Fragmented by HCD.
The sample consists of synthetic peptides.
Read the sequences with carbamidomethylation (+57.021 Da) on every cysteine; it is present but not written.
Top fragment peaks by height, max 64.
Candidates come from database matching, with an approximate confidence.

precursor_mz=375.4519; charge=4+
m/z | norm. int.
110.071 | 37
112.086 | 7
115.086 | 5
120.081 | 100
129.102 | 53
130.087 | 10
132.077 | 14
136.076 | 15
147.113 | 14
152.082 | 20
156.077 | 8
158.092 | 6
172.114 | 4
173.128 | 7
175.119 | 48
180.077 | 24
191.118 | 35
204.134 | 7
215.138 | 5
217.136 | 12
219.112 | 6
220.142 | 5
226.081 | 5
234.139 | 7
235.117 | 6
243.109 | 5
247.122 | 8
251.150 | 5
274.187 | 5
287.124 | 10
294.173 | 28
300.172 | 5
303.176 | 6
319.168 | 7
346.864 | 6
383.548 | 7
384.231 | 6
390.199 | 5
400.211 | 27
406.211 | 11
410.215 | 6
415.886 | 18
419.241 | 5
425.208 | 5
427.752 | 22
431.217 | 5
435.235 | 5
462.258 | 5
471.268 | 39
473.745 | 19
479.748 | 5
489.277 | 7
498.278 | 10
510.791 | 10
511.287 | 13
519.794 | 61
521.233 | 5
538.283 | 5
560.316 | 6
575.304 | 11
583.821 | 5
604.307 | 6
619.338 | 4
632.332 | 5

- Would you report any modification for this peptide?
  No reportable modification.

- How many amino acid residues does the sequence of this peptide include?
  Residues: 13.

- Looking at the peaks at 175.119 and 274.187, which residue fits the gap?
  Gap: 99.068 | Match: valine (V) | Residue mass: 99.068

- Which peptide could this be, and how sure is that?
  1. AFNQPSSLRSHVR (almost certain, 99%)

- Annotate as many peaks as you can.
  175.119 is y1; 274.187 is y2; 498.278 is y4; 384.231 is y6 2+; 427.752 is y7 2+; 471.268 is y8 2+; 519.794 is y9 2+; 346.864 is y9 3+; 583.821 is y10 2+; 219.112 is b2; 158.092 is y1-NH3; 419.241 is y7-NH3 2+; 462.258 is y8-H2O 2+; 510.791 is y9-H2O 2+; 511.287 is y9-NH3 2+; 575.304 is y10-NH3 2+; 632.332 is y11-NH3 2+; 604.307 is b11-H2O 2+; 191.118 is a2; 243.109 is int. NQ; 110.071 is H immonium; 112.086 is R-NH3 immonium; 120.081 is F immonium

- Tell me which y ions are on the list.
  y1, y2, y4, y6, y7, y8, y9 and y10.